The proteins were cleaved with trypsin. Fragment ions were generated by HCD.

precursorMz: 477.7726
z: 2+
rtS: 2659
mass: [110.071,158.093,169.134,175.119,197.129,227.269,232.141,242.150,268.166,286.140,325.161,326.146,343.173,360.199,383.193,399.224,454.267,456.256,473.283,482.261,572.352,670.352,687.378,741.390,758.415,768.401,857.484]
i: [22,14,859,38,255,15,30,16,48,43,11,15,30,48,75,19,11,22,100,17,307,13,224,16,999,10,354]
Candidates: {"PVADVLQGR": "near certain"}
Elemental formula: C41H71N13O13; Share of listed intensity explained: 98%; Cleavages seen: 8 of 8; Precursor neutral mass: 953.531 Da; Specificity: one end was not made by the enzyme; Order taken from the database: none
Assigned peaks: 175.12 [y1] | 232.14 [y2] | 360.20 [y3] | 473.28 [y4] | 572.35 [y5] | 687.38 [y6] | 758.42 [y7] | 857.48 [y8] | 197.13 [b2] | 268.17 [b3] | 383.19 [b4] | 482.26 [b5] | 158.09 [y1-17] | 343.17 [y3-17] | 456.26 [y4-17] | 670.35 [y6-17] | 741.39 [y7-17] | 169.13 [a2] | 454.27 [a5] | 242.15 [int(LQ)] | 286.14 [int(VAD)] | 399.22 [int(ADVL)]